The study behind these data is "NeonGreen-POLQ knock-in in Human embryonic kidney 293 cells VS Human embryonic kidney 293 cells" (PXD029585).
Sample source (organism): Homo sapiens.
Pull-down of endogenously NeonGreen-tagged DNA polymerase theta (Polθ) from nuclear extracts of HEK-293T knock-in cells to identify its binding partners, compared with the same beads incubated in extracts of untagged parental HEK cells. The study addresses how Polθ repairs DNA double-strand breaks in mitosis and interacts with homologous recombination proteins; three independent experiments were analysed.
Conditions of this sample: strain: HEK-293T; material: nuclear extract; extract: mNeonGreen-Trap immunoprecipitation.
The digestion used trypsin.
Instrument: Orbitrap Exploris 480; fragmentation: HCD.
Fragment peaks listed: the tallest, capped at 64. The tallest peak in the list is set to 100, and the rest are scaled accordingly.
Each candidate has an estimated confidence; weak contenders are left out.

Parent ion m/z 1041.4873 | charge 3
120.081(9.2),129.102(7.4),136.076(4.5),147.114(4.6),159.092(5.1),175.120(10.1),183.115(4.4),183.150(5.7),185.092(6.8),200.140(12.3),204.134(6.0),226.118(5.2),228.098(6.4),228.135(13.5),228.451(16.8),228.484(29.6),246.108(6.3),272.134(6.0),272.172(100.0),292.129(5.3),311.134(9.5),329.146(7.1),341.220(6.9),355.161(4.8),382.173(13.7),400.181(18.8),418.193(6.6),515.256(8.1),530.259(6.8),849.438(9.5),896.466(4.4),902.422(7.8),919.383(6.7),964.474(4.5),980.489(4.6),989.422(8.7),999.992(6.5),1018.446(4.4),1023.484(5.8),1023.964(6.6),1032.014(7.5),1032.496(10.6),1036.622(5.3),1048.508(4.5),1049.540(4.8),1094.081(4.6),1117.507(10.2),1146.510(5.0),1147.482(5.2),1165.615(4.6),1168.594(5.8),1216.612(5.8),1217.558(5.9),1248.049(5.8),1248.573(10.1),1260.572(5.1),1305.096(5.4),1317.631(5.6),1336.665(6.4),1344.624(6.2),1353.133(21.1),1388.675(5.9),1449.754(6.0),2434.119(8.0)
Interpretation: SGTTAPLGFDEMEVEIQTVKTEEDQDPR
Est. probability: 90%
Could also be: none close
Molecular formula: C131H208N34O52S | Calculated mass: 3121.4398 Da | Intensity explained: 42% | Cleavages seen: 10 of 27 | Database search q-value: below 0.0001 | Taxon: Homo sapiens | Measured neutral mass: 3121.440 Da | Stretches of unproven order: S1-T3, G8-Q17, T18-V19, T21-D26
Marked peaks: 120.081 -> immonium F | 175.120 -> y1 | 228.098 -> b3-H2O | 246.108 -> b3 | 272.172 -> y2 | 329.146 -> b4-H2O | 400.181 -> b5-H2O | 418.193 -> b5 | 515.256 -> b6 | 530.259 -> internal PLGFD | 989.422 -> y8 | 1117.507 -> y9 | 1248.049 -> y21++ | 1317.631 -> y11 | 1344.624 -> y23-NH3++ | 1353.133 -> y23++ | 1388.675 -> y24++